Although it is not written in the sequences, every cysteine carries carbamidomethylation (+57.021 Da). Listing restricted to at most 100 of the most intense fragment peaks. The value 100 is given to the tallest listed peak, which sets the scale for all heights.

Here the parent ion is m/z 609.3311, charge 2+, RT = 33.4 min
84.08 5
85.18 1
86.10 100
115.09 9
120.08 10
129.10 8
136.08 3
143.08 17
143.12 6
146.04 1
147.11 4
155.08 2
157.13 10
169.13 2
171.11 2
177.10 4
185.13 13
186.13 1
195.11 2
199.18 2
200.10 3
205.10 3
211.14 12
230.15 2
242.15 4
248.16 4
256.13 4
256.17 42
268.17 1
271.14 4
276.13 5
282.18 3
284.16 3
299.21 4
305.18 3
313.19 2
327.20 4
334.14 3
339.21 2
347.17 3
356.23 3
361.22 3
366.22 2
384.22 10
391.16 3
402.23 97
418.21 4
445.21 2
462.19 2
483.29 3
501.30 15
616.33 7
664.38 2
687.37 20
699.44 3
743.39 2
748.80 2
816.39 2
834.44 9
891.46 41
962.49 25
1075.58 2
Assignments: y1 (147.11), y2 (248.16), y3 (305.18), y4 (402.23), y5 (501.30), y6 (616.33), y7 (687.37), y8 (834.44), y9 (891.46), y10 (962.49), y11 (1075.58), b2 (143.08), b3 (256.17), b4 (327.20), b5 (384.22), y1-H2O (129.10), y2-H2O (230.15), y5-H2O (483.29), b5-H2O (366.22), a2 (115.09), a4 (299.21), a5 (356.23), int PG (155.08), int AL-CO (157.13), int GF-CO (177.10), int AL (185.13), int GF (205.10), int LAG (242.15), int PGT (256.13), int AGF (276.13), int ALAG (313.19), int FAD (334.14), int AGFA (347.17), int GFAD (391.16), imm K-NH3 (84.08), imm L/I (86.10), imm F (120.08)
Proposed peptide: AALAGFADVPGTK
Est. probability: 99%
Runners-up: none
PTMs: none; Elemental formula: C55H88N14O17; Mass error: +2.0 ppm; Share of listed intensity explained: 88%; Source protein: Threonine synthase (thrC, B0MBY8); Organism: Anaerostipes caccae

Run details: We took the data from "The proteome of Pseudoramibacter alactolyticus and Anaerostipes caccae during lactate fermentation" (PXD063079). The study covers Anaerostipes caccae and Pseudoramibacter alactolyticus. Digestion protease: trypsin. For these measurements the instrument was Q Exactive and fragmentation was done by HCD.